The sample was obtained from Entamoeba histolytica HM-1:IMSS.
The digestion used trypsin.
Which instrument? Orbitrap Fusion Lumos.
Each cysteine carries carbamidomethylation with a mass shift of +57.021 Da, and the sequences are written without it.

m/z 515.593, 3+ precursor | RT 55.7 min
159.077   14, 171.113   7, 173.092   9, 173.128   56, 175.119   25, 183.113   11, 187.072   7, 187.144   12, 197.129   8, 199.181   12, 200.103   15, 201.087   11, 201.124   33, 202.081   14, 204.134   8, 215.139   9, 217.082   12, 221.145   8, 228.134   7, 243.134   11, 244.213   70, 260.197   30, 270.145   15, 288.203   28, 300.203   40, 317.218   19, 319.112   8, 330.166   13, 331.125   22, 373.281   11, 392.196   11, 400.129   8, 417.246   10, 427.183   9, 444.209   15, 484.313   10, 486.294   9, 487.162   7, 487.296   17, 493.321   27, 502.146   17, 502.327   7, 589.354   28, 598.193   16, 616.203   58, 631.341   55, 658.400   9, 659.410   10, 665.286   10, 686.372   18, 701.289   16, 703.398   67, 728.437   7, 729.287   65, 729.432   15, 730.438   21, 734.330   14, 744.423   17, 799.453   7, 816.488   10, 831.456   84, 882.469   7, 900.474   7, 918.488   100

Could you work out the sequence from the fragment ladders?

Precursor m/z = 515.593, charge = 3+, neutral mass = 1543.757 Da.

y series, C-terminal end first, starting from the mass of water plus a proton (19.018):
y2 260.197: +241.179 = a gap consistent with K + L/I
y3 373.281: +113.084 = L/I
y4 502.327: +129.046 = E
y5 589.354: +87.027 = S
y6 703.398: +114.044 = N
y7 816.488: +113.090 = L/I
Taking the last y ion from MH+ leaves 728.28 = a gap, not read here

b series, N-terminal end first, starting from the mass of a proton (1.007):
b ion 400.129: +399.122 = a gap, not read here
b ion 487.162: +87.033 = S
b ion 616.203: +129.041 = E
b ion 729.287: +113.084 = L/I

That gives <399.122>SELLNSEL<241.179>; these steps do not settle the rest. Mass does not tell L from I, so L stands for either.

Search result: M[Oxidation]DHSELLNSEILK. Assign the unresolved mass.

M[Oxidation]DH weighs 399.121, for the gap of 399.122.
LK weighs 241.179, for the gap of 241.179.
Calculated mass 1543.755 Da; observed 1543.757 Da.

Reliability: almost certain
Fragment assignments:
y2 +LK	260.197
y3 +I	373.281
y3++	187.144
y4 +E	502.327
y5 +S	589.354
y6 +N	703.398
y7 +L	816.488
b3 +M[Oxidation]DH	400.129
b4 +S	487.162
b5 +E	616.203
b6 +L	729.287
y4-H2O	484.313
y6-NH3	686.372
y7-NH3	799.453
b5-H2O	598.193
b6-CH4SO	665.286
a6	701.289
int. SEL	330.166
int. NSE	331.125
int. LNSE	444.209
Likely also present: ISSLDVELR (2+), giving y1 175.119, b2 201.124, y2 288.203, y3 417.246, y5 631.341, y6 744.423, y7 831.456, y8 918.488